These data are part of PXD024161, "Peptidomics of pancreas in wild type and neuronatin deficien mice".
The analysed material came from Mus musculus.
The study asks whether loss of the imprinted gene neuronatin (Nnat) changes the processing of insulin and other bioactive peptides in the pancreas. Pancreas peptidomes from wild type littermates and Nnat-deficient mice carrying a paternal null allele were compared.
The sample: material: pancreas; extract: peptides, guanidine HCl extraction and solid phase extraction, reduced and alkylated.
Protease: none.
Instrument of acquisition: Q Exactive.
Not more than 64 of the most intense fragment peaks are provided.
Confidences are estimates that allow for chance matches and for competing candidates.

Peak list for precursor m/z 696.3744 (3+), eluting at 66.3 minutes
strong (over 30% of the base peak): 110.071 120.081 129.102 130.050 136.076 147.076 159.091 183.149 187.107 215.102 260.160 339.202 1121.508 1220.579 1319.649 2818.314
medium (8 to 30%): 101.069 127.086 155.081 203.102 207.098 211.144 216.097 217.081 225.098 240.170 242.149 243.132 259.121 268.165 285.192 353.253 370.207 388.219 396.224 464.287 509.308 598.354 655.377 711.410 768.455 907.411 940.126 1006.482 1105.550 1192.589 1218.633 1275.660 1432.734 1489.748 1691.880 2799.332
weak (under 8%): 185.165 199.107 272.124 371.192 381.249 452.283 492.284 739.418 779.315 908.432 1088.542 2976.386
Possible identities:
1. DVGSYQEKVDVVLGPIQLQ	0.99
Mods: none
Chemical formula: C93H151N23O31
Calculated mass: 2086.0946 Da
Precursor error: +3.2 ppm
Bonds covered: 13 of 18
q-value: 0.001
Protein: Scavenger receptor cysteine-rich domain-containing protein DMBT1 (Dmbt1, Q60997)
Location: 2003-2021
Neutral mass: 2086.101 Da
Stretches of unproven order: D1-V2, S4-E7, P15-I16
Annotated peaks:
imm Q: 101.069
internal GP-CO: 127.086
y1-NH3: 130.050
imm Y: 136.076
y1: 147.076
internal GP: 155.081
internal PI-CO: 183.149
a2: 187.107
internal PI: 211.144
b2: 215.102
y2-H2O: 242.149
y2-NH3: 243.132
y2: 260.160
internal LGP: 268.165
b3: 272.124
internal PIQ: 339.202
y3-H2O: 370.207
y3-NH3: 371.192
internal LGPI: 381.249
y3: 388.219
internal GPIQ: 396.224
internal PIQL: 452.283
y5: 598.354
y6: 655.377
y7: 768.455
b7: 779.315
b8: 907.411
b9: 1006.482
b10: 1121.508
a11: 1192.589
b11: 1220.579
b12: 1319.649
b13: 1432.734
b14: 1489.748